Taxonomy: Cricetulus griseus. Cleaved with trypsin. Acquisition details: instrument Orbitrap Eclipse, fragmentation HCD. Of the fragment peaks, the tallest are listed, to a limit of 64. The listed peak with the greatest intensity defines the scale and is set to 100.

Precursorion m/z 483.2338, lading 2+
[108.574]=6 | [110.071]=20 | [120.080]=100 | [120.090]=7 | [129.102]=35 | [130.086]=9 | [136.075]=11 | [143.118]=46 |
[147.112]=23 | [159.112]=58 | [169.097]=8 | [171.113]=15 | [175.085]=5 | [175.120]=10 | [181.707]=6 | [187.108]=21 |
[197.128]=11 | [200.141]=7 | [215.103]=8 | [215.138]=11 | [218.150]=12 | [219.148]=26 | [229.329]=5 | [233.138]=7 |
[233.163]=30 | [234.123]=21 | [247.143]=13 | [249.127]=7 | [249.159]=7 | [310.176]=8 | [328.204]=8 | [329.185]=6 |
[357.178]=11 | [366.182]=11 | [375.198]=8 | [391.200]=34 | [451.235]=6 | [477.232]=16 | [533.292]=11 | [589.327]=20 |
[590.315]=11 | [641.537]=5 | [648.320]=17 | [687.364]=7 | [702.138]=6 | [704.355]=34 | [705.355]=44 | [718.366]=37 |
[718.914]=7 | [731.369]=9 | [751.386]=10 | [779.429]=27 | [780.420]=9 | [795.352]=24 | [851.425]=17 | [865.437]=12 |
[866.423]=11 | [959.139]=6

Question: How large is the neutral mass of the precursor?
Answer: First m/z − 1.00728, then × 2: 964.453 Da.

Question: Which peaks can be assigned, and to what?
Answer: {"147.11": "y1", "218.15": "y2", "533.29": "y5", "648.32": "y6", "795.35": "y7", "171.11": "b2", "129.10": "y1-H2O", "130.09": "y1-NH3", "200.14": "y2-H2O", "329.19": "y3-H2O", "143.12": "a2", "451.24": "prec-CH4SO^2"}

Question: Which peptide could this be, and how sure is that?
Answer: GLM(ox)DSVEAK (99%)
Probable second peptide in the scan: VFETLEAR (2+, m/z 482.76): y1 175.12, b2 247.14, y3 375.20, b4 477.23, y5 589.33, b5 590.32, y7 865.44